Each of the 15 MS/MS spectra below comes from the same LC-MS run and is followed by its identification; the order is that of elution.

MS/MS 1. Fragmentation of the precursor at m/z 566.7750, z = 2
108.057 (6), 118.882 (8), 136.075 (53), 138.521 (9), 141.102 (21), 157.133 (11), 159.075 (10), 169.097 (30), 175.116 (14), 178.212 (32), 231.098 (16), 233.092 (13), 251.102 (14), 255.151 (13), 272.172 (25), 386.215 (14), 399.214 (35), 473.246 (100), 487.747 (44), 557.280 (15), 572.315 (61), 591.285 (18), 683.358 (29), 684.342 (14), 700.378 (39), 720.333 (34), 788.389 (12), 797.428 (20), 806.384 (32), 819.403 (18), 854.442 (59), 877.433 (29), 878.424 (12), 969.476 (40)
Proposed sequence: YDGPQVSNPR [0.99]
Interpreted peaks: {"136.075": "immonium Y", "175.116": "y1", "251.102": "a2", "272.172": "y2", "386.215": "y3", "399.214": "y7^2", "473.246": "y4", "572.315": "y5", "700.378": "y6", "797.428": "y7", "854.442": "y8", "969.476": "y9"}

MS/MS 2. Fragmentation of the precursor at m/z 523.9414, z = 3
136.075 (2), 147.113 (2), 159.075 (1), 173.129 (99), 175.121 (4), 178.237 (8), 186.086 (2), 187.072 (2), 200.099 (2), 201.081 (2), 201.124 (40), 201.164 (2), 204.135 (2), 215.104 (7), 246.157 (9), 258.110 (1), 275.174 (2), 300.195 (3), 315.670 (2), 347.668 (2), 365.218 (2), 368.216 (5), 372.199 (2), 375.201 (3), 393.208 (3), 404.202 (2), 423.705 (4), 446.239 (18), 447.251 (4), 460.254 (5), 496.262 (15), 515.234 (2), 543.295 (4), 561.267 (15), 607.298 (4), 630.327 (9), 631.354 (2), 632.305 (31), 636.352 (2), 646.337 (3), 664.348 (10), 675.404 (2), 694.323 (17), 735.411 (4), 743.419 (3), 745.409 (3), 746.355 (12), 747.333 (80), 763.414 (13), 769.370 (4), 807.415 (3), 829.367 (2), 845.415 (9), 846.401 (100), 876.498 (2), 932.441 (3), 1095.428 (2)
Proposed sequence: LTHTGPGVLSM(ox)ANAGK [0.90]
Interpreted peaks: {"147.113": "y1", "204.135": "y2", "275.174": "y3", "347.668": "y7^2", "404.202": "y8^2", "460.254": "y5", "543.295": "y6-CH4SO", "607.298": "y6", "630.327": "y7-CH4SO", "636.352": "a7", "646.337": "b7-H2O", "664.348": "b7", "694.323": "y7", "745.409": "b8-H2O", "763.414": "b8", "807.415": "y8", "876.498": "b9"}
Probably co-isolated: SIVNADAEAR/2 at m/z 523.27, with y1 175.121, b2 201.124, y2 246.157, b3 300.195, y3 375.201, y4 446.239, y5 561.267, y6 632.305, y8 845.415

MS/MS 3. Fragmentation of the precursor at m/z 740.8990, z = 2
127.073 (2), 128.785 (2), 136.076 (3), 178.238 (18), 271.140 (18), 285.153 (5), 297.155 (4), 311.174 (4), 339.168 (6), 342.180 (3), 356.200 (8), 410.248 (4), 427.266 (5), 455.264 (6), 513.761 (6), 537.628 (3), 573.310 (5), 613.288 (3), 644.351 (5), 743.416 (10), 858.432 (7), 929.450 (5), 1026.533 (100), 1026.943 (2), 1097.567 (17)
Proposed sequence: VGNLAPADVAANAAAR [0.90]
Interpreted peaks: {"271.140": "b3", "285.153": "internal GNL", "427.266": "a5", "455.264": "b5", "573.310": "y6", "644.351": "y7", "743.416": "y8", "858.432": "y9", "1026.533": "y11", "1097.567": "y12"}

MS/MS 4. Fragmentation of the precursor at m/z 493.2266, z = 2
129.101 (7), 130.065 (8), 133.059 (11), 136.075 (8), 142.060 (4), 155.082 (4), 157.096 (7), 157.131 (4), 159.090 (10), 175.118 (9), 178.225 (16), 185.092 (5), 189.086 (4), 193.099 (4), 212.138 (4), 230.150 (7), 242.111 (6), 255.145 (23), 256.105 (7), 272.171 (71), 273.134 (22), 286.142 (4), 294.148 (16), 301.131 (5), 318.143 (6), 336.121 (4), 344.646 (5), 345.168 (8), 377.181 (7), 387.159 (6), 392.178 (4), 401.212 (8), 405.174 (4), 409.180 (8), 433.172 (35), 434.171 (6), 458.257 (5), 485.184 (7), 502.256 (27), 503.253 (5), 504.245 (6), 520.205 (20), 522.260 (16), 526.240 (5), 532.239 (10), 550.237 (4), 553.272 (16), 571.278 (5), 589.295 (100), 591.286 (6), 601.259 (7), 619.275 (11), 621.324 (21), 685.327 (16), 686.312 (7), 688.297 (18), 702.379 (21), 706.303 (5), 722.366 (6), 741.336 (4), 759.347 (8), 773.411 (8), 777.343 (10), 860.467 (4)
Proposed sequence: NWYLDM(ox)K [0.90]
Interpreted peaks: {"129.101": "y1-H2O", "136.075": "immonium Y", "159.090": "immonium W", "230.150": "y2-CH4SO", "273.134": "a2", "294.148": "y2", "301.131": "b2", "409.180": "y3", "504.245": "y4-H2O", "522.260": "y4", "621.324": "y5-CH4SO", "685.327": "y5"}

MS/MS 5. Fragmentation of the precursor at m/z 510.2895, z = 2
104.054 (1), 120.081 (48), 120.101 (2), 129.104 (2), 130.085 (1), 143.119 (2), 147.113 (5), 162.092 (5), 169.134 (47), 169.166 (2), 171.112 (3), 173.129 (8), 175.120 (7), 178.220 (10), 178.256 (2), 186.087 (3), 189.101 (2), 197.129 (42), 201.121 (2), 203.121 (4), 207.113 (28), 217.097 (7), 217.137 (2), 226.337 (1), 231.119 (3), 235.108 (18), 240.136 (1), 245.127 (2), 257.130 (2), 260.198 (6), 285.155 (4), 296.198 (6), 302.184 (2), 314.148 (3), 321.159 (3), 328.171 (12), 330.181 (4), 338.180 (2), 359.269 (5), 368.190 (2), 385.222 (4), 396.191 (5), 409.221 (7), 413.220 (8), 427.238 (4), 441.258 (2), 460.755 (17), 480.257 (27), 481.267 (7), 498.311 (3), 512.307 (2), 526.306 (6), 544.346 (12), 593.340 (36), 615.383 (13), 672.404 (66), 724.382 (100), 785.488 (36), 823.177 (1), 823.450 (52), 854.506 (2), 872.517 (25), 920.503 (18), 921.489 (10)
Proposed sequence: VPVMIAAYR [0.99]
Interpreted peaks: {"104.054": "immonium M", "169.134": "a2", "175.120": "y1", "197.129": "b2", "203.121": "internal VM-CO", "207.113": "internal AY-CO", "231.119": "internal VM", "235.108": "internal AY", "296.198": "b3", "321.159": "y2-NH3", "328.171": "internal PVM", "338.180": "y2", "409.221": "y3", "427.238": "b4", "460.755": "y8^2", "480.257": "y4", "593.340": "y5", "724.382": "y6", "823.450": "y7", "920.503": "y8"}

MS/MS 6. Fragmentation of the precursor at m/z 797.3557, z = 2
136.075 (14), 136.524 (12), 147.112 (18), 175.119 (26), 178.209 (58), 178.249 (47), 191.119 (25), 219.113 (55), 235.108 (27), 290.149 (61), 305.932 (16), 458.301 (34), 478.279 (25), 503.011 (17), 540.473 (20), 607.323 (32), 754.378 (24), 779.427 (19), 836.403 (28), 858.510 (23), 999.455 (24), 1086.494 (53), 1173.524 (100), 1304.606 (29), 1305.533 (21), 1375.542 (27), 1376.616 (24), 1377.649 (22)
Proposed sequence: FAAMSSYNDEGVFR [0.99]
Interpreted peaks: {"136.075": "immonium Y", "175.119": "y1", "191.119": "a2", "219.113": "b2", "290.149": "b3", "478.279": "y4", "607.323": "y5", "836.403": "y7", "999.455": "y8", "1086.494": "y9", "1173.524": "y10"}

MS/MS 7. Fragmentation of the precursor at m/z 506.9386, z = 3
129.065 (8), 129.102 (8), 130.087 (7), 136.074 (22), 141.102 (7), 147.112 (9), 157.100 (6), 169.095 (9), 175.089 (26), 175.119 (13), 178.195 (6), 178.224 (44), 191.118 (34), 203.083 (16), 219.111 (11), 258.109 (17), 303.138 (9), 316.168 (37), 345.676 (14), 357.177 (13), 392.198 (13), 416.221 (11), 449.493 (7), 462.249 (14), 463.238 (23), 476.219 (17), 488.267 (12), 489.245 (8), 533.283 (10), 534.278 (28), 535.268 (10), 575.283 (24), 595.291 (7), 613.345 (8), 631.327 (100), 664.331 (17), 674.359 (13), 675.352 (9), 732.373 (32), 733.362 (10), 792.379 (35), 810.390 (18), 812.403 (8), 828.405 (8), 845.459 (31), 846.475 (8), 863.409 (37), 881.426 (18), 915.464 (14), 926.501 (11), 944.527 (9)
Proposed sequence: AFGAEVVLTPAAGGMK [0.99]
Interpreted peaks: {"129.065": "internal GA", "129.102": "y1-H2O", "130.087": "y1-NH3", "147.112": "y1", "191.118": "a2", "219.111": "b2", "258.109": "internal GAE", "316.168": "y7^2", "357.177": "internal GAEV", "392.198": "y4", "463.238": "y5", "476.219": "b5", "534.278": "y6", "575.283": "b6", "613.345": "y13-H2O^2", "631.327": "y7", "674.359": "b7", "732.373": "y8", "845.459": "y9", "926.501": "y10-H2O", "944.527": "y10"}

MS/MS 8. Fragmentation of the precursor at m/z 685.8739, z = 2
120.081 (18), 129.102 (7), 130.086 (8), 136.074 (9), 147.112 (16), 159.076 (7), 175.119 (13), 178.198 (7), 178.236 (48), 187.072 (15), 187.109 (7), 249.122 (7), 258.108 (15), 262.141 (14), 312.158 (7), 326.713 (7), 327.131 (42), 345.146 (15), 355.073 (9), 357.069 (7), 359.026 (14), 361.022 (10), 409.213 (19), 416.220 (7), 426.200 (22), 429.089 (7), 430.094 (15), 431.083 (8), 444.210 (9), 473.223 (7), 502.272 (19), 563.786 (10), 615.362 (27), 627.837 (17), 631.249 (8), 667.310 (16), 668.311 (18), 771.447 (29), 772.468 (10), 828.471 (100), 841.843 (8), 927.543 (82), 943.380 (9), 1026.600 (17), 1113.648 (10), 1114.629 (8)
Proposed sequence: DAASVVGGVLGGAAAR [0.99]
Interpreted peaks: {"159.076": "a2", "175.119": "y1", "187.072": "b2", "187.109": "internal SV", "258.108": "b3", "327.131": "b4-H2O", "345.146": "b4", "426.200": "b5-H2O", "444.210": "b5", "502.272": "y6", "615.362": "y7", "771.447": "y9", "828.471": "y10", "927.543": "y11", "1026.600": "y12", "1113.648": "y13"}

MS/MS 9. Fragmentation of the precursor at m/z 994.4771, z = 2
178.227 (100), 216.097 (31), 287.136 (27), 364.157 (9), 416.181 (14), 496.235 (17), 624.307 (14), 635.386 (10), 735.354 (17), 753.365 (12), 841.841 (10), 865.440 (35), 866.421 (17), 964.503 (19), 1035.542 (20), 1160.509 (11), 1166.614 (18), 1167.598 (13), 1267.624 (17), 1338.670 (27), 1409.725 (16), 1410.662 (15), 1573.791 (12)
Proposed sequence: SQAEYAATMAVLQQEGYK [0.99]
Interpreted peaks: {"216.097": "b2", "287.136": "b3", "416.181": "b4", "496.235": "y4", "624.307": "y5", "865.440": "y7", "964.503": "y8", "1035.542": "y9", "1267.624": "y11", "1338.670": "y12", "1409.725": "y13"}

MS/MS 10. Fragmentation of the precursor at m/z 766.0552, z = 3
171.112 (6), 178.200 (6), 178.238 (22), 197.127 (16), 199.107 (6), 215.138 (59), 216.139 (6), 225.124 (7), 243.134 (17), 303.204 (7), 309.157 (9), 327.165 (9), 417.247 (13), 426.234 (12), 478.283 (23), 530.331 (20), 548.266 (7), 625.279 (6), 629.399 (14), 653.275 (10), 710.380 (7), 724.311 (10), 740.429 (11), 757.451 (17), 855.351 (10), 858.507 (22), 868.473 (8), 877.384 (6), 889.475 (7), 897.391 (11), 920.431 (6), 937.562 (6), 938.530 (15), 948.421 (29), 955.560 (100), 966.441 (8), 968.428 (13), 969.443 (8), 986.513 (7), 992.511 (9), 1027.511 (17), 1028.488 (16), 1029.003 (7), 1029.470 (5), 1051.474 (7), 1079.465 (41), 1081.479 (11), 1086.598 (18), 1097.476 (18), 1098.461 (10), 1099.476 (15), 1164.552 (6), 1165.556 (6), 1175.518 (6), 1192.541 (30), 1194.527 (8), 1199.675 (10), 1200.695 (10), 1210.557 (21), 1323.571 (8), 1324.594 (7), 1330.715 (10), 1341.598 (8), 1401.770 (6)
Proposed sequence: ELASQNDHAMLMPTQVLNGVK [0.99]
Interpreted peaks: {"171.112": "internal PT-CO", "199.107": "internal PT", "215.138": "a2", "225.124": "b2-H2O", "243.134": "b2", "303.204": "y3", "309.157": "internal PTQ-H2O", "327.165": "internal PTQ", "417.247": "y4", "426.234": "internal PTQV", "478.283": "y9^2", "530.331": "y5", "629.399": "y6", "740.429": "y7-NH3", "757.451": "y7", "858.507": "y8", "877.384": "b8-H2O", "937.562": "y9-H2O", "938.530": "y9-NH3", "948.421": "b9-H2O", "955.560": "y9", "966.441": "b9", "1027.511": "y19^2", "1079.465": "b10-H2O", "1086.598": "y10", "1097.476": "b10", "1192.541": "b11-H2O", "1199.675": "y11", "1210.557": "b11", "1323.571": "b12-H2O", "1330.715": "y12", "1341.598": "b12", "1401.770": "y13"}

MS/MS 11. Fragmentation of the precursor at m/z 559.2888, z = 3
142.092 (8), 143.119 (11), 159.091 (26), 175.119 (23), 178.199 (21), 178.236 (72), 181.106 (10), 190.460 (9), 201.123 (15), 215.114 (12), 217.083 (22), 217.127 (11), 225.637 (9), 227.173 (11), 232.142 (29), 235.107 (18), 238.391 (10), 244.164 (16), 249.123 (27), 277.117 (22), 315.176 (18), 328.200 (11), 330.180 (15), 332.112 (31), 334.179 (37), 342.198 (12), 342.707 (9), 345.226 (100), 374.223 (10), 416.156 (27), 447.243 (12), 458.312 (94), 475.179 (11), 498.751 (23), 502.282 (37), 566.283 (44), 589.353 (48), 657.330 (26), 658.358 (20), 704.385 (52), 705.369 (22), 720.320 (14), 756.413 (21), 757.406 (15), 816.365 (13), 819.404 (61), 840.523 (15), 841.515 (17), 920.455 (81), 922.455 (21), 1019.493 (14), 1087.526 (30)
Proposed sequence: LKNDWVTDDMILGR [0.99]
Interpreted peaks: {"159.091": "immonium W", "175.119": "y1", "201.123": "internal VT", "215.114": "y2-NH3", "217.083": "internal TD", "232.142": "y2", "328.200": "y3-NH3", "332.112": "internal TDD", "345.226": "y3", "416.156": "internal NDW", "458.312": "y4", "589.353": "y5", "657.330": "b5", "704.385": "y6", "756.413": "b6", "819.404": "y7", "920.455": "y8", "1087.526": "b9"}

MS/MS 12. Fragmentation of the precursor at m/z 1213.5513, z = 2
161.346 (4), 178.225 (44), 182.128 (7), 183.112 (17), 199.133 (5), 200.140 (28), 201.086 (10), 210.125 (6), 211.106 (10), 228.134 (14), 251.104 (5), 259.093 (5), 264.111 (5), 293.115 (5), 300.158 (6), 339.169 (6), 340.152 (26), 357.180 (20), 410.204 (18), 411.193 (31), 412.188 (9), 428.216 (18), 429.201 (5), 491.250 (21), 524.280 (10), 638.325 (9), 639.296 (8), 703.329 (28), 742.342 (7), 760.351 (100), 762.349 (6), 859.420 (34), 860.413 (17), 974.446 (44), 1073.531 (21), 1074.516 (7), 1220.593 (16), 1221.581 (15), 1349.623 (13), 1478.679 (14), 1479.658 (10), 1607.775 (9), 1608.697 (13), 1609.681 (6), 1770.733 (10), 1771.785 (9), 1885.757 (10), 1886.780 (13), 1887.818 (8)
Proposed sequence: QVEAIDYEEEFVDVGPDSQEK [0.99]
Interpreted peaks: {"200.140": "a2", "201.086": "internal EA", "210.125": "b2-H2O", "211.106": "b2-NH3", "228.134": "b2", "259.093": "internal EE", "293.115": "internal YE", "300.158": "internal VEA", "339.169": "b3-H2O", "340.152": "b3-NH3", "357.180": "b3", "410.204": "b4-H2O", "411.193": "b4-NH3", "428.216": "b4", "429.201": "internal EAID", "491.250": "y4", "524.280": "b5-NH3", "638.325": "b6-H2O", "639.296": "b6-NH3", "703.329": "y6", "742.342": "y7-H2O", "760.351": "y7", "859.420": "y8", "974.446": "y9", "1073.531": "y10", "1220.593": "y11", "1349.623": "y12", "1478.679": "y13"}

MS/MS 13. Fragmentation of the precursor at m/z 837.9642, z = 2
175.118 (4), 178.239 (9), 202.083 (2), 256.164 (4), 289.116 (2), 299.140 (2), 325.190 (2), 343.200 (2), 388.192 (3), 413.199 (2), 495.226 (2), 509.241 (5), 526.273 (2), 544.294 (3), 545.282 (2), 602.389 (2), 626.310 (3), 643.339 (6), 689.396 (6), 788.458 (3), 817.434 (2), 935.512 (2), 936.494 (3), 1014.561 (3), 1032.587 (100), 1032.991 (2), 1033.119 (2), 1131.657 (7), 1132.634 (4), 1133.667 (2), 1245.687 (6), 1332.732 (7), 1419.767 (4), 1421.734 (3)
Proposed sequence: AALSSNVPFVSTLAAAR [0.99]
Interpreted peaks: {"175.118": "y1", "202.083": "internal SN", "256.164": "b3", "289.116": "internal SSN", "325.190": "b4-H2O", "343.200": "b4", "626.310": "b7-NH3", "643.339": "b7", "689.396": "y7", "788.458": "y8", "1014.561": "y10-H2O", "1032.587": "y10", "1131.657": "y11", "1245.687": "y12", "1332.732": "y13", "1419.767": "y14"}

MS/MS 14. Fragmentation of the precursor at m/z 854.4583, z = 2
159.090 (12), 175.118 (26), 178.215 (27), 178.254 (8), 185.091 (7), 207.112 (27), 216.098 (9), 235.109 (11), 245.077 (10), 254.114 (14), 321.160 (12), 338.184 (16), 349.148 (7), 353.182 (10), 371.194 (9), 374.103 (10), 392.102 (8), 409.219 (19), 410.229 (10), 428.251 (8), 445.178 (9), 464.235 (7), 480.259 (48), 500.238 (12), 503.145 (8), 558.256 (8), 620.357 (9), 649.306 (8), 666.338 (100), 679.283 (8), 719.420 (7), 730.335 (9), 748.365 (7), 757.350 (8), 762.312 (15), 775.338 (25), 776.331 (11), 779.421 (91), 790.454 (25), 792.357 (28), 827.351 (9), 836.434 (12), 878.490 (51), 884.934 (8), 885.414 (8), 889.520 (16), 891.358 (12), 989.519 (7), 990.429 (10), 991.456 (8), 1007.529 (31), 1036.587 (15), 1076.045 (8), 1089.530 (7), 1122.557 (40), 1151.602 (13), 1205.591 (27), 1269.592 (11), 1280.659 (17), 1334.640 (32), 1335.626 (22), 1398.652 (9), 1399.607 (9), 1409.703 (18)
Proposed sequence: GLKEEDFVAVAGFLGR [0.90]
Interpreted peaks: {"175.118": "y1", "428.251": "b4", "620.357": "y6", "719.420": "y7", "790.454": "y8", "889.520": "y9", "1036.587": "y10", "1151.602": "y11", "1280.659": "y12", "1409.703": "y13"}
Probably co-isolated: AYNTDNLPSSVEM(ox)DEVIWAAYR/3 at m/z 854.06, with b2 235.109, y2 338.184, b3 349.148, y3 409.219, y5 666.338, y6 779.421, y7 878.490, y8 1007.529, y9 1122.557, y10 1269.592

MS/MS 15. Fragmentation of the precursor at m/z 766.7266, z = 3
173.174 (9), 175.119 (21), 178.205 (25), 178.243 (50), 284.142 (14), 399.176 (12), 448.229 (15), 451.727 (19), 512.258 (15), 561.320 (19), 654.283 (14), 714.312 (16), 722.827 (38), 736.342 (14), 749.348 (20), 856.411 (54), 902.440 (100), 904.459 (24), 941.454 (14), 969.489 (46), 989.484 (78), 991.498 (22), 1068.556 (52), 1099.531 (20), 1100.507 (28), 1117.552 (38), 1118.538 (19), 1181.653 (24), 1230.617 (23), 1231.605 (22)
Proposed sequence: KPTMPWDIVIQSPEDIAAMR [0.90]
Interpreted peaks: {"175.119": "y1", "284.142": "internal PW", "448.229": "y4", "451.727": "y8^2", "561.320": "y5", "856.411": "b7", "902.440": "y8", "969.489": "b8", "989.484": "y9", "1068.556": "b9", "1099.531": "y10-H2O", "1100.507": "y10-NH3", "1117.552": "y10", "1181.653": "b10", "1230.617": "y11"}

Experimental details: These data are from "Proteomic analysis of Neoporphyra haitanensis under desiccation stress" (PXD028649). The material is from Pyropia haitanensis. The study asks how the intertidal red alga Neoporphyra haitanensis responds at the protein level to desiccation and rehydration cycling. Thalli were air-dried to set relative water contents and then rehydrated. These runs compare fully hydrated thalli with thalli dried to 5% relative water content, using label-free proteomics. Protein cleavage by trypsin. Tandem mass spectra were obtained on Orbitrap Fusion Lumos by means of HCD fragmentation.